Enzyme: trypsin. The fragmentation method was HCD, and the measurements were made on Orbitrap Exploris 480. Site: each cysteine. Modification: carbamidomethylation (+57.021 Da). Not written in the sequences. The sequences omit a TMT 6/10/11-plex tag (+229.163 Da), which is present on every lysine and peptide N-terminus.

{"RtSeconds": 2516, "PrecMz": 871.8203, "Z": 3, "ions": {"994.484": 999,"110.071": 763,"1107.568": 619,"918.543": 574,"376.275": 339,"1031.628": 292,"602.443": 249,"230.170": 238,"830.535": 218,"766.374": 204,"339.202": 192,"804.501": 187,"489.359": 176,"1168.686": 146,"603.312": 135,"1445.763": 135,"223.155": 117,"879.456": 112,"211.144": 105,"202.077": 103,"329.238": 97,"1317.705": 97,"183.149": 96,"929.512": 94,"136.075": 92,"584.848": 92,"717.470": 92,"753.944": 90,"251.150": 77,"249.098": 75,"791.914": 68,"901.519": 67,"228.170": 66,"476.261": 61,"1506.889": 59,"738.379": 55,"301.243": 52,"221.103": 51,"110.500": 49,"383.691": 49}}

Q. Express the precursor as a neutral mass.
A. Neutral mass = 3 × (m/z − 1.00728) = 2612.439 Da.

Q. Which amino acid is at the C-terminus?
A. K = lysine.

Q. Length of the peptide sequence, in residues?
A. The peptide has 18 residues.

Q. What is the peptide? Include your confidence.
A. VCNYIDIPLQHINSDLLK 99%

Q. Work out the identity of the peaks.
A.
994.484: b6
110.071: H immonium
1107.568: b7
918.543: y6
376.275: y1
1031.628: y7
602.443: y3
230.170: whole tag
766.374: b4
339.202: int(PLQ)
804.501: y5
489.359: y2
1168.686: y8
603.312: b3
1445.763: b10
223.155: int(HI-CO)
879.456: b5
211.144: int(IP)
329.238: b1
1317.705: b9
183.149: int(IP-CO)
136.075: Y immonium
584.848: y8++
717.470: y4
753.944: y11++
251.150: int(HI)
791.914: b11++
901.519: y6-NH3
476.261: int(PLQH)
1506.889: y11
738.379: a4
301.243: a1

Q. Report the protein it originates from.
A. Ribosomal protein uS12 methylthiotransferase RimO (rimO, A0A0N1KS22, Chryseobacterium indologenes), residues 247 to 264 (not unique: other genes encoding it, 1).

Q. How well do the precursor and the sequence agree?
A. m/z calculated: 871.8207. Resulting error: -0.4 ppm.